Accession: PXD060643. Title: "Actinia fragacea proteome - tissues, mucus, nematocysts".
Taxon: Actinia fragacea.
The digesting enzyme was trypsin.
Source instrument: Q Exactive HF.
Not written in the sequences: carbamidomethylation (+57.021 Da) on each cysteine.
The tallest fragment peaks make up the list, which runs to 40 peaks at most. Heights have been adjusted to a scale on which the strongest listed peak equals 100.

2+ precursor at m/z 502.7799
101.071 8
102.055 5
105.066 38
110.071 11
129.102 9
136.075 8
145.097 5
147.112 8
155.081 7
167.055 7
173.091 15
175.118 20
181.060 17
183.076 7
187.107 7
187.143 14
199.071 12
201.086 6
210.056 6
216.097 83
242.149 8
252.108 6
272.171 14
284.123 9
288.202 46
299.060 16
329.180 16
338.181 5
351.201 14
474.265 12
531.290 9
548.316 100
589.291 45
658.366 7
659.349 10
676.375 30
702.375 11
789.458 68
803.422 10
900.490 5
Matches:
- SQLQPLYR (prob. 99%)
Chemical formula: C45H73N13O13; Precursor error: +0.2 ppm; Backbone bonds with an ion: 5 of 7; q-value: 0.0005; From protein: Nuclear transport factor 2 (LOC116304746, A0A6P8IWP2); Location: 25-32; Observed mass: 1003.545 Da; Stretches of unproven order: S1-Q2, P5-L6
Ions assigned: 175.118 (y1 +R), 338.181 (y2 +Y), 548.316 (y4 +PL), 676.375 (y5 +Q), 789.458 (y6 +L), 216.097 (b2 +SQ), 329.180 (b3 +L), 531.290 (y4-17), 659.349 (y5-17), 900.490 (y7-17), 199.071 (b2-17), 242.149 (internal QL), 101.071 (imm Q), 136.075 (imm Y)